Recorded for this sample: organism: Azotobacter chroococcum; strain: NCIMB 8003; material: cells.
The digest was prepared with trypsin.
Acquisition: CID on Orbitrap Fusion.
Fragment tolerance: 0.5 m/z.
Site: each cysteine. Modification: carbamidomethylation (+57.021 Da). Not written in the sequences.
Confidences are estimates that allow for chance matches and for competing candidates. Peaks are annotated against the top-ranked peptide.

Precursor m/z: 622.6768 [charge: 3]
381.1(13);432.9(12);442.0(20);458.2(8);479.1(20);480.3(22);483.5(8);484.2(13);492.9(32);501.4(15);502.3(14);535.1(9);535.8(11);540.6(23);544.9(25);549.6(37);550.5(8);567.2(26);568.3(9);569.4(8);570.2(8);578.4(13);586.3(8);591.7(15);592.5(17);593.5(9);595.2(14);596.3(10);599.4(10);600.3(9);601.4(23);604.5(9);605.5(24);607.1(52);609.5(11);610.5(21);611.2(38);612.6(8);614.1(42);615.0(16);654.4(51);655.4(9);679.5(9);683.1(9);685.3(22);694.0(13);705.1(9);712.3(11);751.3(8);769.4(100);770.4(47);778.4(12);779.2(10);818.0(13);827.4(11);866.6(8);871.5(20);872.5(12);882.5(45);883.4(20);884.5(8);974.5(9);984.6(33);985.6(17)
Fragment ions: 480.3 y4+; 567.2 y5+ +S; 654.4 y6+ +S; 769.4 y7+ +D; 882.5 y8+ +I; 501.4 b5+; 871.5 b9+; 984.6 b10+ +I; 492.9 b10++; 549.6 b11++ +I; 607.1 b12++ +D; 694.0 b14++ +SS; 751.3 y7-H2O+; 568.3 y5+ isotope; 655.4 y6+ isotope; 770.4 y7+ isotope; 872.5 b9+ isotope; 883.4 y8+ isotope; 985.6 b10+ isotope
Peptide: AKTTVLAGEIIDSSVM(ox)SK
Assignment confidence: 99%
Share of listed intensity explained: 48% | Neutral mass: 1865.009 Da